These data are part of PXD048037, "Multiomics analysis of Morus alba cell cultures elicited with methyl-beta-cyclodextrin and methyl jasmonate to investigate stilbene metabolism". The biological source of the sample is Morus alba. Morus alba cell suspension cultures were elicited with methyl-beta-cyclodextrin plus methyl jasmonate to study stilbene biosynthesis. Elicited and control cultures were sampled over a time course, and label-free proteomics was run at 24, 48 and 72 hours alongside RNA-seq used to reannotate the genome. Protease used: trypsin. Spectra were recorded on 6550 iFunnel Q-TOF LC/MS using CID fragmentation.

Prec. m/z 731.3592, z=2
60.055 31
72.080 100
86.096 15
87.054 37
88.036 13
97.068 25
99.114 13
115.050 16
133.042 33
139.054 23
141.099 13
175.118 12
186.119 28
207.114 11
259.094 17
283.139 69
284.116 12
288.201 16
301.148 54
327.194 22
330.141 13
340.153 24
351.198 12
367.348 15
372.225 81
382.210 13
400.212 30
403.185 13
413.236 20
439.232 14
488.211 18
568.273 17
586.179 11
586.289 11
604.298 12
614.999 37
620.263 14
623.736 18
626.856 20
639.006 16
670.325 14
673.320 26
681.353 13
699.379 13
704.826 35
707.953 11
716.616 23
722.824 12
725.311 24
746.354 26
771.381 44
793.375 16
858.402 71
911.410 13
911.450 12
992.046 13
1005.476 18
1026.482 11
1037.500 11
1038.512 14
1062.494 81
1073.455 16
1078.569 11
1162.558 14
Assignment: VSNVGFSTSFNFR
Estimated probability: 0.99
Mods: none
Formula: C66H96N18O20
Calculated mass: 1460.7048 Da
Bonds covered: 8 of 12
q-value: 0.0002
Measured neutral mass: 1460.704 Da
Marked peaks:
- immonium V, 72.08
- immonium N, 87.05
- y1, 175.12
- b3-H2O, 283.14
- b3, 301.15
- b4-H2O, 382.21
- b4, 400.21
- b5-H2O, 439.23
- b6-H2O, 586.29
- b6, 604.30
- y5, 670.33
- b7-H2O, 673.32
- y6, 771.38
- y7, 858.40
- y8, 1005.48
- b10, 1026.48
- y9, 1062.49